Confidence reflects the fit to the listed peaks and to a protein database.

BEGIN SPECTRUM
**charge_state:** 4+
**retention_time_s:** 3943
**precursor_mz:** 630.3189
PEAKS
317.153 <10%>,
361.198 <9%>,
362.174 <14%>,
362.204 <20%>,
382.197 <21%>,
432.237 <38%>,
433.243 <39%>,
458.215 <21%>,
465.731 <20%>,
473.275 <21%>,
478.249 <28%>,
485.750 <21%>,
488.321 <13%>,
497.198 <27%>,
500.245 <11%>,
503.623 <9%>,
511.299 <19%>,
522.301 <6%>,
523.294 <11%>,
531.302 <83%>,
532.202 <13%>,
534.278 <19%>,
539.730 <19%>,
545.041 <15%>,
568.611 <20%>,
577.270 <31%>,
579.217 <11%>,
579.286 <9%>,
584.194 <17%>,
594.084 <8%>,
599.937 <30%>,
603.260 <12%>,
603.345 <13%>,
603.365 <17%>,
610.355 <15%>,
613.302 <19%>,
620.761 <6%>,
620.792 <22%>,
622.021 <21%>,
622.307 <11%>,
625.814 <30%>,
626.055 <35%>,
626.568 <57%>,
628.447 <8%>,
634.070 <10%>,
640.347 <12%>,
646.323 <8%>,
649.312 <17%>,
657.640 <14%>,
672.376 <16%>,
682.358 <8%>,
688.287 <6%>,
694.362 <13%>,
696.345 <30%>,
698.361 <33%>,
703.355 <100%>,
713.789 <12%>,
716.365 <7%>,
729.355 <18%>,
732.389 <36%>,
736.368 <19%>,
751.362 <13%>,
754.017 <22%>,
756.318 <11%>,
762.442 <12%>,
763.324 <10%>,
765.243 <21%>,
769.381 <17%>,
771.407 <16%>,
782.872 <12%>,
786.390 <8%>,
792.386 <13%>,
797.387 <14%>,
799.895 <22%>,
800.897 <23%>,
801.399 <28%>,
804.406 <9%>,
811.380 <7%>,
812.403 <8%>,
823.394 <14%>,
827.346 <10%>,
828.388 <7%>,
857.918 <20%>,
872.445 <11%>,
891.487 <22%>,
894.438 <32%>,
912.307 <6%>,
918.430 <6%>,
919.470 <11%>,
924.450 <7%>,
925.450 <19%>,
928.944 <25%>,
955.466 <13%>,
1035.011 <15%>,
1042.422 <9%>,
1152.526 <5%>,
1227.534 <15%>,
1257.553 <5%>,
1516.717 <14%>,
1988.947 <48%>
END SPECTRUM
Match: KLVFDEWEEVRDPATGDVAWR, 0.99
Modified residues: none
Formula: C114H168N30O35
Calculated mass: 2517.2288 Da
Precursor error: +7.0 ppm
Intensity explained: 33%
Backbone bonds with an ion: 14 of 20
Protein's organism: Chlamydomonas reinhardtii
Fragment matches:
  361.198 y2
  432.237 y3
  531.302 y4
  646.323 y5
  703.355 y6
  804.406 y7
  622.307 y11++
  736.368 y13++
  800.897 y14++
  797.387 y20+++
  488.321 b4
  603.345 b5
  732.389 b6
  716.365 b11++
  857.918 b14++
  696.345 b18+++
  786.390 y7-H2O
  955.466 y9-NH3
  613.302 y11-H2O++
  792.386 y14-NH3++
  1035.011 b18-H2O++
  625.814 prec-H2O++++
  626.055 prec-NH3++++
  500.245 internal EVRD
  801.399 y14++ M+1

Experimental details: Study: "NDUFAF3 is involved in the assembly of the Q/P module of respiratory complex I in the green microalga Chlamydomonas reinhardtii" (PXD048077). The sample is from Chlamydomonas reinhardtii. Purified mitochondria lysed in DDM/Triton buffer; FLAG or Protein G (anti-TYKY) immunoprecipitation; eluates reduced, alkylated, trypsin digested; nanoElute 2 on Aurora C18 column, 70 min gradient, TIMS-TOF Pro 2, DDA. Sample conditions: material: purified mitochondria; extract: immunoprecipitation eluate. Peptides were generated by digestion with trypsin. Acquired on Q Exactive.